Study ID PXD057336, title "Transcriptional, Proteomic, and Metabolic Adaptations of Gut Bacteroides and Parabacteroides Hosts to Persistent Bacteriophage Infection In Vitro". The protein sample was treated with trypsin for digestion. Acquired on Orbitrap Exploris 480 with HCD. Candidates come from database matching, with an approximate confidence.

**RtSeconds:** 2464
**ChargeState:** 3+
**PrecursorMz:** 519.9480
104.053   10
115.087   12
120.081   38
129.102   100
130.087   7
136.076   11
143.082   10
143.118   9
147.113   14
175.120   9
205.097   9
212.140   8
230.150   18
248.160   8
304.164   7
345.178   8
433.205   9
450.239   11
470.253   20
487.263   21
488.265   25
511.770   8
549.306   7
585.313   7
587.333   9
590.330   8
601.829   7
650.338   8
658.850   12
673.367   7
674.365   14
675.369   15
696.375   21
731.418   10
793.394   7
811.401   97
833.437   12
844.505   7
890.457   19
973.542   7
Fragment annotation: 115.09 [a2], 143.08 [b2], 175.12 [y1], 601.83 [y10²⁺], 650.34 [y11-NH3²⁺], 658.85 [y11²⁺], 731.42 [y6], 844.51 [y7], 973.54 [y8]
ID: AAVNTQELTVNNKR (confidence 0.90)
Modified residues: none; Elemental formula: C64H112N22O23; Calculated monoisotopic mass: 1556.8271 Da; Bonds covered: 7 of 13; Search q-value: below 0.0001; Order not shown by the fragments: T5-Q6, T9-K13
Likely co-fragmented peptide: TKDFVAMTK/2 at m/z 520.78, with 147.11 [y1], 230.15 [b2], 248.16 [y2], 345.18 [b3], 450.24 [y4], 549.31 [y5], 696.38 [y6], 793.39 [b7], 811.40 [y7]